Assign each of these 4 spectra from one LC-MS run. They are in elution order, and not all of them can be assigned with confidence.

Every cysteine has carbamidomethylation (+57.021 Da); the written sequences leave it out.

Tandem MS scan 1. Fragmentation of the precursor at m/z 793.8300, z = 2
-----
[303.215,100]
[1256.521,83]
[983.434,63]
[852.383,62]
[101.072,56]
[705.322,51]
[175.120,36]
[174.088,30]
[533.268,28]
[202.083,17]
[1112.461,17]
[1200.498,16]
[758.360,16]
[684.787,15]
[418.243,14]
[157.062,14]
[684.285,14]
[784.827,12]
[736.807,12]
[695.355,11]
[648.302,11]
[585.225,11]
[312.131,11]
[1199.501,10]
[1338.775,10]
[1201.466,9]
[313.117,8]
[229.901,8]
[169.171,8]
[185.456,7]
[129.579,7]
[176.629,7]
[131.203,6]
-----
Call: NSQGSEMFGDDDKR picked at isotope +1 90%
Formula: C62H96N20O27S; From protein: Desmoplakin (DSP, P15924); Location: 593-606; Organism: Homo sapiens
Assignments:
101.072 imm(Q)
174.088 a2
175.120 y1
202.083 b2
303.215 y2
312.131 b3-H2O
313.117 b3-NH3
418.243 y3
533.268 y4
585.225 b6-H2O
648.302 y5
684.285 y12-NH3²⁺
684.787 y12-NH3²⁺ M+1
705.322 y6
784.827 precursor-NH3²⁺
852.383 y7
983.434 y8
1112.461 y9
1199.501 y10
1200.498 y10 M+1
1256.521 y11

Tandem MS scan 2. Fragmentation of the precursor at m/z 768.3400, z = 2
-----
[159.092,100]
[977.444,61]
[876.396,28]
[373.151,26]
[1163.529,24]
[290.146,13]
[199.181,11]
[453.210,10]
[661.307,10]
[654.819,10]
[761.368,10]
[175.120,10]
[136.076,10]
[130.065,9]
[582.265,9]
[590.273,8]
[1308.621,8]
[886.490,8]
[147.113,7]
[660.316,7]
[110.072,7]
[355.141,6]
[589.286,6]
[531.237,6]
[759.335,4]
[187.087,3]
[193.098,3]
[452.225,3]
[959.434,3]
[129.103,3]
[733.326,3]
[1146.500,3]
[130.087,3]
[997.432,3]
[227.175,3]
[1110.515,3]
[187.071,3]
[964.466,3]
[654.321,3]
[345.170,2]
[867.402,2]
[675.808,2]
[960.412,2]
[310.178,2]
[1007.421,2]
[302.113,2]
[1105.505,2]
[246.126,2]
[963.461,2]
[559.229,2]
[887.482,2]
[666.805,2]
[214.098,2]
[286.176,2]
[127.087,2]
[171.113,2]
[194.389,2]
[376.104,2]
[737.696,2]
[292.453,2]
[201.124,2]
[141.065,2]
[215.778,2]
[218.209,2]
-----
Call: ADWWTN[+0.9840]TAHYNR 55%; else ADWWTNTAHYN[+0.9840]R 45%
Too few site-determining ions to place the modification firmly.
From protein: Pre-mRNA-processing-splicing factor 8 (PRPF8, Q6P2Q9); Location: 747-758; Organism: Homo sapiens
Assignments for the first candidate:
110.072 imm(H)
136.076 imm(Y)
159.092 imm(W)
175.120 y1
187.071 b2
302.113 int DW
355.141 b3-H2O
373.151 b3
452.225 y3
531.237 a4
559.229 b4
582.265 y9²⁺
589.286 y4
660.316 y5
759.335 precursor-H2O²⁺
761.368 y6
876.396 y7
959.434 y8-H2O
960.412 y8-NH3
977.444 y8
1146.500 y9-NH3
1163.529 y9

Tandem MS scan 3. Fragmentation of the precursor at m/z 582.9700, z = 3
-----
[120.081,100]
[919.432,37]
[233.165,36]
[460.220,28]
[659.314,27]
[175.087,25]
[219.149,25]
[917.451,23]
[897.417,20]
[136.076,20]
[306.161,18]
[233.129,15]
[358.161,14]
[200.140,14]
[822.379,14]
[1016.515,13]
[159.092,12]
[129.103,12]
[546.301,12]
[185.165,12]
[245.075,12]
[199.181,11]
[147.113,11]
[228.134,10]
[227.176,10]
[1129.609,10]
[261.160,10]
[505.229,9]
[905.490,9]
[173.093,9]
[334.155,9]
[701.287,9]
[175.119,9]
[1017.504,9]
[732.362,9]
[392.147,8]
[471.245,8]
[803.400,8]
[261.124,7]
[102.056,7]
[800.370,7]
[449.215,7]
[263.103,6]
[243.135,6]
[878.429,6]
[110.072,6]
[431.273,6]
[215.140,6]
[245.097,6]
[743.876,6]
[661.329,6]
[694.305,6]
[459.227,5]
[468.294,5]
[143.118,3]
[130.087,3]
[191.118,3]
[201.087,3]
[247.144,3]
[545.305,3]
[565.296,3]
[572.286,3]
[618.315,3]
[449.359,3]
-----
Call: IFDEILVNAADN[+0.9840]KQR 85%
Formula: C76H123N21O26
Assignments:
102.056 imm(E)
120.081 imm(F)
175.119 y1
233.165 a2
261.160 b2
358.161 int DEI
392.147 int FDE
431.273 y3
459.227 y8²⁺
471.245 int DEIL
505.229 b4
546.301 y4
565.296 y10²⁺
618.315 b5
661.329 y5
732.362 y6
743.876 y13²⁺
803.400 y7
917.451 y8
1016.515 y9
1129.609 y10

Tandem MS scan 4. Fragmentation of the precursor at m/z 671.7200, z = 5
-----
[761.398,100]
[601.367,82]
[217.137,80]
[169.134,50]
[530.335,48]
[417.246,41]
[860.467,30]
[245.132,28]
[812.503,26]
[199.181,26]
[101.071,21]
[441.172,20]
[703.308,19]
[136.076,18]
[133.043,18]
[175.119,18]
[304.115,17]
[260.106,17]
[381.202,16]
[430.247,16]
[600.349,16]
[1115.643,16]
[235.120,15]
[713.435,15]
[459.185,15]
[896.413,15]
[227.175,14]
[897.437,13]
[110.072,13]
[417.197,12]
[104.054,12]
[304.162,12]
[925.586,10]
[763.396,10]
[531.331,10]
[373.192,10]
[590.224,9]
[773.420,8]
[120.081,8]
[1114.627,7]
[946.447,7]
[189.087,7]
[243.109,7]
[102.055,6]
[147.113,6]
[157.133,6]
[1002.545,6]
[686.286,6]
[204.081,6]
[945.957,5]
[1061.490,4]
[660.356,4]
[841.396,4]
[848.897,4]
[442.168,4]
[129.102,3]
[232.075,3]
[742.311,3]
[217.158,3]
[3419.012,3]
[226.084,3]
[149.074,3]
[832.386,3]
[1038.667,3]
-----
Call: IMQNTDPHSQ[+0.9840]EYVEHLKDEAQVCAIIER 30%; else IMQNTDPHSQEYVEHLKDEAQ[+0.9840]VCAIIER 25%; else IMQN[+0.9840]TDPHSQEYVEHLKDEAQVCAIIER 20%; else IMQNTDPHSQEYVEHLKDEAQVCAIIER picked at isotope +1 10%
Assignments for the first candidate:
101.071 imm(Q)
102.055 imm(E)
104.054 imm(M)
110.072 imm(H)
133.043 imm(C(cam))
136.076 imm(Y)
175.119 y1
199.181 int II-CO
204.081 int CA-CO
217.137 a2
227.175 int II
232.075 int CA
235.120 int PH
243.109 int QN
245.132 b2
260.106 int MQ
304.162 y2
373.192 b3
381.202 y6²⁺
417.246 y3
459.185 int QNTD
530.335 y4
601.367 y5
686.286 b6-NH3
703.308 b6
761.398 y6
860.467 y7

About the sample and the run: Taxonomy: Homo sapiens. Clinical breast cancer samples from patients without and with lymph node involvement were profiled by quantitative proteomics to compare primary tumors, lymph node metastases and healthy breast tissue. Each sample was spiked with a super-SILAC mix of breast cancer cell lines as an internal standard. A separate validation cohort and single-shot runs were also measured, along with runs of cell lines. Recorded for this sample: material: cell line. The peptides come from proteins digested with trypsin. Note that fragmentation was by HCD.